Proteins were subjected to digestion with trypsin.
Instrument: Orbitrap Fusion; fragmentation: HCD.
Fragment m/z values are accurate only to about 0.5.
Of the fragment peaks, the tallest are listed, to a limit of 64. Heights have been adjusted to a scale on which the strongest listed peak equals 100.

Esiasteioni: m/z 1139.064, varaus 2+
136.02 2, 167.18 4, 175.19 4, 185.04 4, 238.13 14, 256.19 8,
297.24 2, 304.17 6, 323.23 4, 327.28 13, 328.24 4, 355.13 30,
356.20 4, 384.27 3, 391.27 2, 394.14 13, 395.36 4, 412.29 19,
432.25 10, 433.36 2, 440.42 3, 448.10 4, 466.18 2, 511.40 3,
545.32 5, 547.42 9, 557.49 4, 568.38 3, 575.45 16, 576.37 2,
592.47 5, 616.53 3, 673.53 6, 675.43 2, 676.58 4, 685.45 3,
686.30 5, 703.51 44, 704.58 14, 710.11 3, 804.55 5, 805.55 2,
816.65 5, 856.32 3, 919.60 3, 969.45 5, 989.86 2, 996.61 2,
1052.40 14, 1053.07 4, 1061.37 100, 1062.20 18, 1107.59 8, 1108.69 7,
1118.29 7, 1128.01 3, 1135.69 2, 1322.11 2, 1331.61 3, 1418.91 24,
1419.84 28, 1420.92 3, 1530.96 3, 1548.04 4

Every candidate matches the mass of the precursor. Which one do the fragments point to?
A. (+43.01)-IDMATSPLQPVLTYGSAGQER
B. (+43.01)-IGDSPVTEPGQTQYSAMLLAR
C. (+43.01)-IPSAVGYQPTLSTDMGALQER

C, (+43.01)-IPSAVGYQPTLSTDMGALQER. How many b and y ions does each candidate match? 7 for A, 4 for B and 17 for C.

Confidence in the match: 90%
Marked peaks:
* 136.02 = immonium Y
* 175.19 = y1
* 304.17 = y2
* 323.23 = b3-H2O
* 384.27 = a4
* 394.14 = b4-H2O
* 412.29 = b4
* 432.25 = y3
* 433.36 = y3 iso1
* 511.40 = b5
* 545.32 = y4
* 568.38 = b6
* 616.53 = y5
* 673.53 = y6
* 703.51 = a7
* 710.11 = y13²⁺
* 804.55 = y7
* 805.55 = y7 iso1
* 919.60 = y8
* 1061.37 = y20²⁺
* 1107.59 = y10
* 1418.91 = y13